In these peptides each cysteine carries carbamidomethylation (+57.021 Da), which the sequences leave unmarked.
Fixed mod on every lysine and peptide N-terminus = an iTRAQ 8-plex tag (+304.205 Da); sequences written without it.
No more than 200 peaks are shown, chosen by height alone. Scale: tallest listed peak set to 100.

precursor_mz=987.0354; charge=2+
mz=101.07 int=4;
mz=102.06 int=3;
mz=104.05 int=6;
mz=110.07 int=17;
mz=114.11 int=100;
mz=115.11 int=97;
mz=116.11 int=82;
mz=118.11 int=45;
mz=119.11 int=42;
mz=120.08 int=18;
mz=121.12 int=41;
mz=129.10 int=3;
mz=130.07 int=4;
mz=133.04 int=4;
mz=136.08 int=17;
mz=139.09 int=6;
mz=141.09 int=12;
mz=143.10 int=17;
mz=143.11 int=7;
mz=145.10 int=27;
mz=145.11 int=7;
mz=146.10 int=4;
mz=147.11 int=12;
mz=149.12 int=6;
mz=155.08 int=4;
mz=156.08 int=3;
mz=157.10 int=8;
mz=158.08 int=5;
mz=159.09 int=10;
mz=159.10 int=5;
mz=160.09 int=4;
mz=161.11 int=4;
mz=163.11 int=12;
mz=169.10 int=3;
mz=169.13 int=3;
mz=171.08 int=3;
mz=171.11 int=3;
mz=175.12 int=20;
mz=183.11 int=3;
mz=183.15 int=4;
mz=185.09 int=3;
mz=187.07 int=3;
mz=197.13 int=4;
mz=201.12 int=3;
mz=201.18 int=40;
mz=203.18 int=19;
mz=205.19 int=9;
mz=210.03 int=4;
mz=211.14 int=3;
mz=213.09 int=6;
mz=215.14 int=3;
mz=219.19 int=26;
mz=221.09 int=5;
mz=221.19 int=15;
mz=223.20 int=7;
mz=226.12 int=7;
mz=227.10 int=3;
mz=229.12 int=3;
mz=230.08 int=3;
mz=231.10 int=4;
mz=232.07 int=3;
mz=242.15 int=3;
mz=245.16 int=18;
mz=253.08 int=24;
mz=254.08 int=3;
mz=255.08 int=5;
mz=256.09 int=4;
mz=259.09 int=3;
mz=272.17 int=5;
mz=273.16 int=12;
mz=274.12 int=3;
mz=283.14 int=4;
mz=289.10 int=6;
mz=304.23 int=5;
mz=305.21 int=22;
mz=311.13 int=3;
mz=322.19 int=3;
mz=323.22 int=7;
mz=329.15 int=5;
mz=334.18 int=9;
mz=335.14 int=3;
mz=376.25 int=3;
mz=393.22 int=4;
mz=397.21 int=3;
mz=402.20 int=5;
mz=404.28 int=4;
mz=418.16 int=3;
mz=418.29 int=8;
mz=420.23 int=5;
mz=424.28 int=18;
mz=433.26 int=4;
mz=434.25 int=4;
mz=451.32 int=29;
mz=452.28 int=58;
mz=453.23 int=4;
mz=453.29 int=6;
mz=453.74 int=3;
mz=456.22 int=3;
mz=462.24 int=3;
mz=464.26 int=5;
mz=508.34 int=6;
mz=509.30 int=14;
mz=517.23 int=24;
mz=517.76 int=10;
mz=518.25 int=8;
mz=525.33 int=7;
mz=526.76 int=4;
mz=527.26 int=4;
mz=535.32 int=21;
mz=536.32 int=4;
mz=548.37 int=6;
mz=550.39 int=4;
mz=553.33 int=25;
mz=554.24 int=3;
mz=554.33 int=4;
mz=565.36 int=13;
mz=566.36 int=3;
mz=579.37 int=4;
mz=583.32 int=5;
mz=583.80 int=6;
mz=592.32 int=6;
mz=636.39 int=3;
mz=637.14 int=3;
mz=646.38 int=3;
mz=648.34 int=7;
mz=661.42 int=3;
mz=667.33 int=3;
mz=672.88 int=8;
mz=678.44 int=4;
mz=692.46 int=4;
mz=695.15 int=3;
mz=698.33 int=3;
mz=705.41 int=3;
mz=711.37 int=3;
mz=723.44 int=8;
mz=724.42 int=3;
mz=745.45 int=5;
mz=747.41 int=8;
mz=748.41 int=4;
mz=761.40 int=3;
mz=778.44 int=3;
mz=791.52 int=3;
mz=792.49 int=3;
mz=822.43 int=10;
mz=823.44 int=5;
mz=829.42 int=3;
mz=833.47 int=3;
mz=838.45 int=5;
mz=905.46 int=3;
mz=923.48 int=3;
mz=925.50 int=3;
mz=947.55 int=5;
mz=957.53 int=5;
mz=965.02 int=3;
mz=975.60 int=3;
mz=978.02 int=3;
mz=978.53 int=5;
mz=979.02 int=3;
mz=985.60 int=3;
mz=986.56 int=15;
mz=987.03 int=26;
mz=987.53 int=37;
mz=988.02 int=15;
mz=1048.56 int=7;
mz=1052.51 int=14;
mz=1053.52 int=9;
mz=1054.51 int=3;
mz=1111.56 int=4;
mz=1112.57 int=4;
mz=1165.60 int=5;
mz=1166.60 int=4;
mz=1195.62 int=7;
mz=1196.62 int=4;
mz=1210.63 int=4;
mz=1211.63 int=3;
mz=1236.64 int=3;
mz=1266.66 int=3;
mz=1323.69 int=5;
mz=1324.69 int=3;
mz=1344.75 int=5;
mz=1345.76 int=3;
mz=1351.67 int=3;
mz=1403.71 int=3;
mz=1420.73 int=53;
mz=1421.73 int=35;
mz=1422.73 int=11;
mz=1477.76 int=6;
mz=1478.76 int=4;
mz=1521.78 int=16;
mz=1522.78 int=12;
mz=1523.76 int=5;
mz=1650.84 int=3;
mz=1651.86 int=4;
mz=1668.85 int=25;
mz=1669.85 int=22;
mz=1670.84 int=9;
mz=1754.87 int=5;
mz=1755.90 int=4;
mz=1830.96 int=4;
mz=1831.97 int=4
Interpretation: FTPGAFTNQIQAAFR - confident, 99%
Theoretical neutral mass: 1972.0473 Da | Precursor error: +4.5 ppm | Backbone bonds with an ion: 13 of 14 | Measured neutral mass: 1972.056 Da | Residues whose order the peaks leave open: T7-N8
Fragment matches: Q immonium (101.07); tag reporter (114.11); tag reporter (115.11); tag reporter (116.11); tag reporter (118.11); tag reporter (119.11); tag reporter (121.12); y1 (175.12); internal-PGA (226.12); y2 (322.19); y3 (393.22); a1 (424.28); b1 (452.28); y4 (464.26); a2 (525.33); b2-H2O (535.32); b2-H2O M+1 (536.32); b2 (553.33); b2 M+1 (554.33); y5 (592.32); y6 (705.41); y14++ (761.40); b5 (778.44); y7 (833.47); b6 (925.50); prec-H2O++ (978.02); prec-NH3++ (978.53); prec++ (987.03); prec++ M+1 (987.53); y9 (1048.56); y10 (1195.62); y10 M+1 (1196.62); y11 (1266.66); y12 (1323.69); y12 M+1 (1324.69); y13-NH3 (1403.71); y13 (1420.73); y13 M+1 (1421.73); y13 M+2 (1422.73); y14 (1521.78); y14 M+1 (1522.78); b13 (1651.86)

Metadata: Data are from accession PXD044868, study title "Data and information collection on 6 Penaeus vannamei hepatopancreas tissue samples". This sample is of Penaeus vannamei origin. Sample conditions: material: hepatopancreas; treatment: white spot syndrome virus infection; time: 12 h post infection. Protease: trypsin. For these measurements the instrument was Q Exactive HF.